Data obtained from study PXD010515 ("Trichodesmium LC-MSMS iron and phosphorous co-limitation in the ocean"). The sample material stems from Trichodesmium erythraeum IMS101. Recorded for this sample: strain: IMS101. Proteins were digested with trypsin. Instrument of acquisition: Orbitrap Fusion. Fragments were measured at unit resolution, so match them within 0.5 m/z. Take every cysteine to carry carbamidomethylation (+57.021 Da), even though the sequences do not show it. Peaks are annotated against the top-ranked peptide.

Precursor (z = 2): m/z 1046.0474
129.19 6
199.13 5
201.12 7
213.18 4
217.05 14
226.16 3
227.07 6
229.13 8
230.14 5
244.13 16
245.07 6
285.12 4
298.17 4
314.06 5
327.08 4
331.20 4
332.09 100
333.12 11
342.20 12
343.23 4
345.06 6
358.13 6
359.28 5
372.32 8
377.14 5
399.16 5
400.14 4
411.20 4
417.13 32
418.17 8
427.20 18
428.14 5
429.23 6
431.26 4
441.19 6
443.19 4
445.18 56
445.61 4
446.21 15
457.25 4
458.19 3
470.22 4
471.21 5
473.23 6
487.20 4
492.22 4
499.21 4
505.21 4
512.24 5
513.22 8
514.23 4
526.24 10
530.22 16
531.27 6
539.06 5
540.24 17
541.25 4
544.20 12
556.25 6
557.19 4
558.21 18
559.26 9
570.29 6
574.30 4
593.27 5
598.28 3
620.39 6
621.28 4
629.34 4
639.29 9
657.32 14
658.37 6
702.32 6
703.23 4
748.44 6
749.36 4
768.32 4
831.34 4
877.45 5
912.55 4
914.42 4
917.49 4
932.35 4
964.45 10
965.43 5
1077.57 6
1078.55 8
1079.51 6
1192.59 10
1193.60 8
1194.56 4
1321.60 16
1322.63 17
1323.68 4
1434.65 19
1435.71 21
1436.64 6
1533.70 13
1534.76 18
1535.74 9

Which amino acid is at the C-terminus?
It is lysine (K).

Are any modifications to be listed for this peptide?
No, there is none to report.

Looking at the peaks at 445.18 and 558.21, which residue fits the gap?
Taking the difference yields 113.03, in agreement with leucine or isoleucine (L/I), residue mass 113.08.

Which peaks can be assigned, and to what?
244.13 y2; 372.32 y3; 473.23 y4; 620.39 y5; 748.44 y6; 877.45 y7; 964.45 y8; 1077.57 y9; 1192.59 y10; 1321.60 y11; 1434.65 y12; 1533.70 y13; 217.05 b2; 332.09 b3; 445.18 b4; 558.21 b5; 657.32 b6; 226.16 y2-H2O; 227.07 y2-NH3; 199.13 b2-H2O; 314.06 b3-H2O; 427.20 b4-H2O; 540.24 b5-H2O; 639.29 b6-H2O; 417.13 a4; 530.22 a5; 629.34 a6; 559.26 b5 13C; 658.37 b6 13C; 965.43 y8 13C; 1193.60 y10 13C

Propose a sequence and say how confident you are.
SEDLIVIEDLSEQFTKPK
Probability correct: 99%